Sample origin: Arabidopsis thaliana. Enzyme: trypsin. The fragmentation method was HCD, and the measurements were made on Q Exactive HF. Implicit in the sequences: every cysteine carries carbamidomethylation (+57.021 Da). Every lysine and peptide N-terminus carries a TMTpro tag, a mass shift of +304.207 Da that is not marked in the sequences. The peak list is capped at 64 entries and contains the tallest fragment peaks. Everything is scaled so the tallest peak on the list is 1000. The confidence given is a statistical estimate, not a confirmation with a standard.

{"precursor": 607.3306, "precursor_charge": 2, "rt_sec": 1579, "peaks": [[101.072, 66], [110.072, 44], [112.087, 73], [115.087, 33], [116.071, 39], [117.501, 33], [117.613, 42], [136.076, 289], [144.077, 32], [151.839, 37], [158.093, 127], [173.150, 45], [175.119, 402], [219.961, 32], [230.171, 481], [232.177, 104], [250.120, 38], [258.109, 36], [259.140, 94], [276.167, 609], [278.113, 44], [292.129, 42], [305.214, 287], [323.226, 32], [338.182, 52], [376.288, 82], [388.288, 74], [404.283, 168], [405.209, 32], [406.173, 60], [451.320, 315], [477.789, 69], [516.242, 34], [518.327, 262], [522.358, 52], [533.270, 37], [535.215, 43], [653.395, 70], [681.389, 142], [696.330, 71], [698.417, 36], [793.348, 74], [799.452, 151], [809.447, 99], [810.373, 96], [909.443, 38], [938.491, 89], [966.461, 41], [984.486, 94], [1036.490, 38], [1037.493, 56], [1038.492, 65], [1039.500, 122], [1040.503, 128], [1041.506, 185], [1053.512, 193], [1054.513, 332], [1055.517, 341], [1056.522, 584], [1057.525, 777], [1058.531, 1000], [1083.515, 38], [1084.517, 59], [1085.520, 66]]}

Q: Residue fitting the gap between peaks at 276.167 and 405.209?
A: A gap of 129.042 fits glutamate (E), residue mass 129.043.

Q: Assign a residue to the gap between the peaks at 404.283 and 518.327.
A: For a gap of 114.044, the match is asparagine (N), with residue mass 114.043.

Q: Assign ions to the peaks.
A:
m/z 101.07: imm Q
m/z 112.09: imm R-NH3
m/z 136.08: imm Y
m/z 158.09: y1-NH3
m/z 175.12: y1
m/z 259.14: y2-NH3
m/z 276.17: y2
m/z 305.21: tag ion
m/z 376.29: a1
m/z 404.28: b1
m/z 405.21: y3
m/z 406.17: NYQ internal
m/z 516.24: y4-NH3
m/z 518.33: b2
m/z 533.27: y4
m/z 535.22: NYQE internal
m/z 653.40: a3
m/z 681.39: b3
m/z 696.33: y5
m/z 793.35: y6-NH3
m/z 809.45: b4
m/z 810.37: y6
m/z 938.49: b5

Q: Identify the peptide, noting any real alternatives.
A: VNYQETR (prob. 99%)

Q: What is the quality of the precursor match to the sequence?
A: Against the calculated m/z of 607.3284, the error is +3.5 ppm.

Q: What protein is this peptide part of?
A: Phosphoenolpyruvate carboxylase 2 (PPC2, Q5GM68), residues 855 to 861; number of other genes with the same peptide: 2.

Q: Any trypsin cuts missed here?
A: Zero.